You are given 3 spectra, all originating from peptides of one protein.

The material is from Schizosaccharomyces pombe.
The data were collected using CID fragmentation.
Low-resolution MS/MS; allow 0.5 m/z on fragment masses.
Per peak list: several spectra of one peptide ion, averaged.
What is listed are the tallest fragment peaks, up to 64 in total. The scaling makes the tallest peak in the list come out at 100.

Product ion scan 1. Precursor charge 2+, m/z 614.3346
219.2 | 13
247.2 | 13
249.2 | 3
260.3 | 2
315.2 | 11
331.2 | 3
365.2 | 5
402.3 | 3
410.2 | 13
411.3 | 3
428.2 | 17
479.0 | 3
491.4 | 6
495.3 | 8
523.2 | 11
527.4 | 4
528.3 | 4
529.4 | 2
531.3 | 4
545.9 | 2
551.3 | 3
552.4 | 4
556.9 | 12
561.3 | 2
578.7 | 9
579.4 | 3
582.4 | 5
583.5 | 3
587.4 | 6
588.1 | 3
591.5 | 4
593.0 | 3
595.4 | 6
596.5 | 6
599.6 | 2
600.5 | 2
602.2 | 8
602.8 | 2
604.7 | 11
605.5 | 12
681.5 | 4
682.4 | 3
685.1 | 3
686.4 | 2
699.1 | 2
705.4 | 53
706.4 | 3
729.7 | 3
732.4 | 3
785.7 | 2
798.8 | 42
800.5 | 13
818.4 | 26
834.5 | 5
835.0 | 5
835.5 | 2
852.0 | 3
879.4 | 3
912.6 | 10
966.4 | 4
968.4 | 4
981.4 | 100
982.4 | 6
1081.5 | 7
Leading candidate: FVYISSEAALK, 99%
Fragment assignments: a2 219.2, b2 247.2, y3 331.2, y4 402.3, b3 410.2, b3 iso1 411.3, a4 495.3, b4 523.2, y5 531.3, precursor-H2O²⁺ 605.5, y7 705.4, y7 iso1 706.4, y8-H2O 800.5, y8 818.4, b8-H2O 879.4, b9 968.4, y9 981.4, y9 iso1 982.4, b10 1081.5

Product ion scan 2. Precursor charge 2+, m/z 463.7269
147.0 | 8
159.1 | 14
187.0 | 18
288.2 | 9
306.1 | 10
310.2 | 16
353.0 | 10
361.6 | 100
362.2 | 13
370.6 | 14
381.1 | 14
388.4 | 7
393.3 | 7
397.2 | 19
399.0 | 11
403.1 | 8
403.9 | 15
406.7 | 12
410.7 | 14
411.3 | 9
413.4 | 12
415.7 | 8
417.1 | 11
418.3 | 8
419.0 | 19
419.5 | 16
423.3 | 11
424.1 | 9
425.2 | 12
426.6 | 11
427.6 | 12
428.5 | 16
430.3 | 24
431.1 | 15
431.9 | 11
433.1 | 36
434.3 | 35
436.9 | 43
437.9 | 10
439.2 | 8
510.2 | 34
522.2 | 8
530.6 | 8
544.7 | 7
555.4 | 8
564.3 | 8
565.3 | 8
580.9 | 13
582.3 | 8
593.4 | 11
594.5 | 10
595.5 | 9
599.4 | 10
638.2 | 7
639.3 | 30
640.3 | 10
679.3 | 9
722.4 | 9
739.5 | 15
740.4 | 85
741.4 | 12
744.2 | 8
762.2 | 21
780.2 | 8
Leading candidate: DATESLYK, 99%
Fragment assignments: y1 147.0, a2 159.1, b2 187.0, b3 288.2, y2 310.2, b4 417.1, y3 423.3, y4 510.2, y5 639.3, y5 iso1 640.3, y6 740.4, y6 iso1 741.4, b7 780.2

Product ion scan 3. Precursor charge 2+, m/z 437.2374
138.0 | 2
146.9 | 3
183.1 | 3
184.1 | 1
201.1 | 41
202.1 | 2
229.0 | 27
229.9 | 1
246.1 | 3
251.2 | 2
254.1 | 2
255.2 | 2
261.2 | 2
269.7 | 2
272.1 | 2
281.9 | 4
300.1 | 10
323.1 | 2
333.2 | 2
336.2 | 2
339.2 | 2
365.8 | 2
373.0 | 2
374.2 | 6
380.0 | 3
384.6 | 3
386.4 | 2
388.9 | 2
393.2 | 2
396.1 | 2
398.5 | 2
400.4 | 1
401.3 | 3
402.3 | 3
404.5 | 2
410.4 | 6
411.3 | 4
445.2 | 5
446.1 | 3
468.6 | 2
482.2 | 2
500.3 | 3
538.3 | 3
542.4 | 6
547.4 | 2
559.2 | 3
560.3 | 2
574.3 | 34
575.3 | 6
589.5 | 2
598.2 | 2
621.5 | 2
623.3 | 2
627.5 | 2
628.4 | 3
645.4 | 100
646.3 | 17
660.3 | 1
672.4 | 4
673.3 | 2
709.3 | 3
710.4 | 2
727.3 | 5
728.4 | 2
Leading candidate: DLAEAQVK, 99%
Fragment assignments: a2 201.1, b2 229.0, y2 246.1, b3 300.1, y3 374.2, y4 445.2, b5-H2O 482.2, b5 500.3, y5 574.3, y5 iso1 575.3, y6 645.4, y6 iso1 646.3, b7-H2O 709.3, b7 727.3, b7 iso1 728.4

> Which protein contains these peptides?
Putative uncharacterized oxidoreductase C1773.04 (SPBC1773.04, O94563).

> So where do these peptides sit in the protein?
FVYISSEAALK (122-132), DLAEAQVK (243-250), DATESLYK (324-331).

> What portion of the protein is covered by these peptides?
Coverage by residue: 27 of 336 (8%).